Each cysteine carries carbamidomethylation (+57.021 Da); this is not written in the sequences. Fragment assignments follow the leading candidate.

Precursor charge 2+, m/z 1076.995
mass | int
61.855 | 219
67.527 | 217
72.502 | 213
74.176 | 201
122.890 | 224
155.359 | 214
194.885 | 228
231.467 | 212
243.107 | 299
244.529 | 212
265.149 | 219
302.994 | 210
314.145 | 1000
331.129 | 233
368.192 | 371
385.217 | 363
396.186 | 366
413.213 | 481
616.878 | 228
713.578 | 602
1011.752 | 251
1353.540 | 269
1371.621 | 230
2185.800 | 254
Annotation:
  243.11 b3
  314.15 b4
  413.21 b5
  396.19 b5-NH3
  385.22 a5
Plausible peptides:
#1 GANAVGYTSYPDNAIYDFSK [0.60]
#2 something else [0.40]

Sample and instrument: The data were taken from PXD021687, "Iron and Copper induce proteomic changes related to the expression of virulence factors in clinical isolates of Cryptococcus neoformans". Organism: Cryptococcus neoformans VNI. Cells were broken by bead beating in lysis buffer and the cytoplasmic extract was cleaned on a concentrator gel. Proteins were reduced, alkylated and digested in-gel with trypsin. Label-free nanoLC-MS/MS was run on an EASY-nLC1000 with a Q Exactive HF. Experimental condition: strain: clinical isolate 2807 (VNI); material: cytoplasmic protein extract of yeast cells; medium: minimal medium. The enzyme used for digestion was trypsin. MS/MS acquired on Q Exactive HF.